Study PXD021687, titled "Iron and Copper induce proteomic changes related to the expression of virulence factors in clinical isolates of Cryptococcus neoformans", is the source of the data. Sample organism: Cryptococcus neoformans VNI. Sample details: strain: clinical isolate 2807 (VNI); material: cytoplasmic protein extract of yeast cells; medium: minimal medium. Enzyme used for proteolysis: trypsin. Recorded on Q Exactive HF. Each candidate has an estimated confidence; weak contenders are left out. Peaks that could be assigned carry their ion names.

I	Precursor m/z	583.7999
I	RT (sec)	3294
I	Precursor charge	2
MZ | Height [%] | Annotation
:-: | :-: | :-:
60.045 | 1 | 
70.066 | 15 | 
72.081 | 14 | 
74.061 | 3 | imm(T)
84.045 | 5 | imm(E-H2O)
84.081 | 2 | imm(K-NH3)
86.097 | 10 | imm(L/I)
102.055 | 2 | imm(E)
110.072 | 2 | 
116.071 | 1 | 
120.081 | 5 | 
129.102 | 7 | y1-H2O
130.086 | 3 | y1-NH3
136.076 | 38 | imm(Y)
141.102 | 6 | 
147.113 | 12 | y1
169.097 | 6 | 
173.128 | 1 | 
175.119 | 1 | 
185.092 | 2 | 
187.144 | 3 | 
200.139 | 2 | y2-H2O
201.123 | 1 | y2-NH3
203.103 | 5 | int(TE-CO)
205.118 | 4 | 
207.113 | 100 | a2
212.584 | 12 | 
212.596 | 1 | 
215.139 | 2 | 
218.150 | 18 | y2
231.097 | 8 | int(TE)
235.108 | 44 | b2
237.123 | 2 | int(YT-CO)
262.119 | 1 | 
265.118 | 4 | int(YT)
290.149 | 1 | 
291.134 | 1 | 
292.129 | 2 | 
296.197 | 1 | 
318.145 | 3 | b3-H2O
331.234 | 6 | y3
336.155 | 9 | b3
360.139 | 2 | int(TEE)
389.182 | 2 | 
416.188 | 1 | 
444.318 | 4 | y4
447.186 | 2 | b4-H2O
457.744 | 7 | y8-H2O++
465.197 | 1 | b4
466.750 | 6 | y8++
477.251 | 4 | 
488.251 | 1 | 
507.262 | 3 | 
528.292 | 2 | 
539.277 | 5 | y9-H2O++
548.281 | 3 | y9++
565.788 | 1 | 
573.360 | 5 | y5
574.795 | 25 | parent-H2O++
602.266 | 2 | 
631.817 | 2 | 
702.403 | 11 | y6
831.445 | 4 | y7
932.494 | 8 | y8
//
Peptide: AYTEEELIAK
Chance of being right: 99%
Modifications: none; Elemental formula: C52H83N11O19; Monoisotopic mass: 1165.5867 Da; Error: -1.2 ppm; Bonds covered: 9 of 9; Species: Cryptococcus neoformans